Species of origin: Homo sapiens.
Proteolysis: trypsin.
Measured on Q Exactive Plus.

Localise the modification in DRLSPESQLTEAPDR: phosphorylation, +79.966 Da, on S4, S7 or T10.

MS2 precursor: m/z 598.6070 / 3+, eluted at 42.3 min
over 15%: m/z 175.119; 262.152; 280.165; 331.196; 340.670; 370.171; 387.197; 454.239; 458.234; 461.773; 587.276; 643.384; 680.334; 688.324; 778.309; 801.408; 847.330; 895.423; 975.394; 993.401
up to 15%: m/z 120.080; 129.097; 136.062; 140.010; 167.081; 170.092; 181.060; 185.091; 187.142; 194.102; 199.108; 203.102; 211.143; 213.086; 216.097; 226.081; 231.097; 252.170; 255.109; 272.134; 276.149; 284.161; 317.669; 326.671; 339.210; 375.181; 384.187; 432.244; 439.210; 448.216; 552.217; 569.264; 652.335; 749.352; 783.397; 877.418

The peptide is DRLS[+79.9663]PESQLTEAPDR, with the modification on S4. There is a fit between b4+ at 552.217 and b6+ at 778.309 and S4, and none between b4+ at 552.217 and b6+ at 778.309 and S7. Modification at S4 explains y6+ at 688.324, b6+ at 778.309 and y7+ at 801.408; modification at T10 does not.

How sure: firm, 99%
Fragment ions: 175.12: y1+, 387.20: y3+, 194.10: y3++, 458.23: y4+, 587.28: y5+, 688.32: y6+, 801.41: y7+, 272.13: b2+, 552.22: b4+, 778.31: b6+, 993.40: b8+, 370.17: y3-NH3+, 569.26: y5-H2O+, 783.40: y7-H2O+, 255.11: b2-NH3+, 454.24: b4-H3PO4+, 276.15: b5-H3PO4++, 680.33: b6-H3PO4+, 340.67: b6-H3PO4++, 847.33: b7-H2O+, 384.19: b7-H3PO4++, 895.42: b8-H3PO4+, 975.39: b8-H2O+, 448.22: b8-H3PO4++, 185.09: internal-PD-CO, 203.10: internal-TE-CO, 213.09: internal-PD, 216.10: internal-SQ, 231.10: internal-TE